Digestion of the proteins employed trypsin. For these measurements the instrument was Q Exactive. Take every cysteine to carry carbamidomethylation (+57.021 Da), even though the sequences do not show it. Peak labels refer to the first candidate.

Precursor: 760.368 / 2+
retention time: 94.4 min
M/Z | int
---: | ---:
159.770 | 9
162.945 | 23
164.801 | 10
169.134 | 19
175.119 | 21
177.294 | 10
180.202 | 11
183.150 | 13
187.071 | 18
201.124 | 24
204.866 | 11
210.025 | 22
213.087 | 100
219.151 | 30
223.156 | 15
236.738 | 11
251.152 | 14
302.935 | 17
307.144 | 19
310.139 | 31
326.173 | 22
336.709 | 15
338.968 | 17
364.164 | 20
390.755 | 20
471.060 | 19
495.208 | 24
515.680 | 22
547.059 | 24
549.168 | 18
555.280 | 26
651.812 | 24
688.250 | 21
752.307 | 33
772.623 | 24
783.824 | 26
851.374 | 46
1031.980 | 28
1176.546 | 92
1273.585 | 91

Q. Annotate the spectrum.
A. 1176.546 = y10; 1273.585 = y11; 851.374 = y7; 752.307 = y6; 310.139 = internal-PPD; 219.151 = a2; 495.208 = y4; 326.173 = internal-PDI; 364.164 = y3; 307.144 = y2

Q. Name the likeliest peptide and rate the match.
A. VFPPDIVEQMGCK (confidence 0.99)